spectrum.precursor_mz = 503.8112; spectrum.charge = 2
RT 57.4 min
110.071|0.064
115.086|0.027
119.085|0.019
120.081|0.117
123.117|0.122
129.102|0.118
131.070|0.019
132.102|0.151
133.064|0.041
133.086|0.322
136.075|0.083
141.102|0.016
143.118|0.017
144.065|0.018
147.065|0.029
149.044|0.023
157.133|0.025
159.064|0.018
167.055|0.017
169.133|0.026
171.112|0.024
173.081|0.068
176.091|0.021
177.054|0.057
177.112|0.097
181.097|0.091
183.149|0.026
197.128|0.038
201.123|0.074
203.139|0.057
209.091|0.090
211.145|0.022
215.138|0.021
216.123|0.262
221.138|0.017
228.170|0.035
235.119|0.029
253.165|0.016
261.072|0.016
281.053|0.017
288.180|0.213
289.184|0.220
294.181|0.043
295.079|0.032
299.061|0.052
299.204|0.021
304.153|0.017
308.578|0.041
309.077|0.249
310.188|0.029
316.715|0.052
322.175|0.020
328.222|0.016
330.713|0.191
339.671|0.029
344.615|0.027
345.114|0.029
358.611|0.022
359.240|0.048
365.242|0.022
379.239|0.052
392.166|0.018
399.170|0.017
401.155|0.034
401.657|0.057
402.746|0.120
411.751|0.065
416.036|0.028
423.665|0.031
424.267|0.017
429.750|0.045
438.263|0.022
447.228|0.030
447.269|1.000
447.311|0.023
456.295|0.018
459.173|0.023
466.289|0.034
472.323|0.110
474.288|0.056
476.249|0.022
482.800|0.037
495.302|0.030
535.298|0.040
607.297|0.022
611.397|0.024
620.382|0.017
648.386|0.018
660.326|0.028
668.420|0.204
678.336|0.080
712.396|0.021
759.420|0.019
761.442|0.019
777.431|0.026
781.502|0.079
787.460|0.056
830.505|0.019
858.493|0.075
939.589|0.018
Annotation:
y6-NH3	668.420
y1	132.102
b7²⁺	402.746
y4	472.323
a2	181.097
b2	209.091
y7-NH3	781.502
b8-NH3	858.493
y2	203.139
b7-NH3	787.460
y3	359.240
b8-NH3²⁺	429.750
a3	294.181
b5	535.298
prec-NH3²⁺	495.302
y5-NH3	611.397
b8²⁺	438.263
b3	322.175
b6	648.386
a6	620.382
PLGR internal	424.267
Putative peptide: [-17.0265]-QPLGRIRAL
ID confidence: 99%
Mods: cyclisation to pyroglutamate on the N-terminus; Molecular formula: C45H79N15O11; Calculated monoisotopic mass: 1005.6083 Da; Error: -0.5 ppm; Matched intensity: 21%; From protein: RING finger protein 214 (RNF214, Q8ND24); Residues whose order the peaks leave open: Q1-P2, G4-R5

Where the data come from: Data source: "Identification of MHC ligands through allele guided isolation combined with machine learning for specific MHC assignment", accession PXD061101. Organism: Homo sapiens. Recorded for this sample: strain: LP-1; material: cell line MHC class I immunopeptides; extract: 35% acetonitrile C18 elution. Protease: none. Instrument: Q Exactive (fragmentation by HCD).